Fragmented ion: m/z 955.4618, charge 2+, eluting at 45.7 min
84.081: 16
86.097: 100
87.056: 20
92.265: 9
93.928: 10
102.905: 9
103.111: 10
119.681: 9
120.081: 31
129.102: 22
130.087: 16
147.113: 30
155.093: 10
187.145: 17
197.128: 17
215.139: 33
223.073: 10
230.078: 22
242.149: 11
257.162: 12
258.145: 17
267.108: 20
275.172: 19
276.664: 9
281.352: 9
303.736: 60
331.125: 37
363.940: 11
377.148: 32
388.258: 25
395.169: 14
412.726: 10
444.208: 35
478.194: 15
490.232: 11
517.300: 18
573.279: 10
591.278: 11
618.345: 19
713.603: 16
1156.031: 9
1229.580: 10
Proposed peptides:
  LTNDFLSDSNNATEIQK (0.99)
Mods: none
Formula: C80H128N22O32
Share of listed intensity explained: 70%
Measured neutral mass: 1908.909 Da
Residues whose order the peaks leave open: L1-T2, N3-D4, L6-A12
Peak annotations: 86.097 = imm. L/I; 331.125 = int(TND); 444.208 = b4+; 215.139 = b2+; 377.148 = int(NDF); 120.081 = imm. F; 147.113 = y1+; 388.258 = y3+; 129.102 = y1-H2O+; 230.078 = int(ND); 87.056 = imm. N; 275.172 = y2+; 618.345 = y5+; 517.300 = y4+; 258.145 = y2-NH3+; 197.128 = b2-H2O+; 187.145 = a2+; 84.081 = imm. K-NH3; 130.087 = y1-NH3+; 478.194 = int(TNDF); 257.162 = y2-H2O+; 591.278 = b5+; 490.232 = int(NDFL); 242.149 = int(IQ)

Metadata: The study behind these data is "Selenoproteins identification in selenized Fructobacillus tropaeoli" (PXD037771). Sample organism: Fructobacillus tropaeoli. Protease used: trypsin. Acquisition: HCD on Q Exactive HF.